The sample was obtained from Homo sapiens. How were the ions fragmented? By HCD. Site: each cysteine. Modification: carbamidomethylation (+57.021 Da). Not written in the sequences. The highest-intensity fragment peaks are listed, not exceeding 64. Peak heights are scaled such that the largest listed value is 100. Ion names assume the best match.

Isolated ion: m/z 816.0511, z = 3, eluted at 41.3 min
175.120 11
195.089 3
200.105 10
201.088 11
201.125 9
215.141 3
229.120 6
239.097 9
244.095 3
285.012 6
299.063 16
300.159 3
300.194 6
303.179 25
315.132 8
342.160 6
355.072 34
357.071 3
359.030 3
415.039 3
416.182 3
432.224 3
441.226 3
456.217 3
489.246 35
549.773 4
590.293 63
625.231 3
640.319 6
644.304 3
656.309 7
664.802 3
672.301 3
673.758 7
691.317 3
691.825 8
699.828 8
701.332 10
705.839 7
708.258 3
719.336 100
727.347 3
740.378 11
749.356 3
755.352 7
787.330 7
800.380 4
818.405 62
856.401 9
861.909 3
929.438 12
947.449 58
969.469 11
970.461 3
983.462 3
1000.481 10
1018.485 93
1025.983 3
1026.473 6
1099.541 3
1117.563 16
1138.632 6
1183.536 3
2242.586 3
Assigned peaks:
| m/z | ion |
|---|---|
| 175.120 | y1 |
| 303.179 | y2 |
| 432.224 | y3 |
| 489.246 | y4 |
| 590.293 | y5 |
| 719.336 | y6 |
| 818.405 | y7 |
| 947.449 | y8 |
| 1018.485 | y9 |
| 1117.563 | y10 |
| 701.332 | y6-H2O |
| 929.438 | y8-H2O |
| 1000.481 | y9-H2O |
| 1099.541 | y10-H2O |
| 1183.536 | b10-H2O |
| 970.461 | b17-H2O^2 |
| 200.105 | AQ internal |
| 201.088 | AE internal |
| 201.125 | EV-CO internal |
| 215.141 | TL internal |
| 229.120 | EV internal |
| 244.095 | QD internal |
| 300.159 | VAE internal |
| 315.132 | AQD internal |
| 416.182 | AQDT internal |
First choice: HFVAQDTLECQVAEVETGEQR (99%)
PTMs: only the fixed ones
Chemical formula: C102H160N30O38S
Theoretical neutral mass: 2445.1231 Da
Mass error: +3.4 ppm
Matched intensity: 70%
Backbone bonds with an ion: 10 of 20
Order not fixed by the main ion series: H1-Q11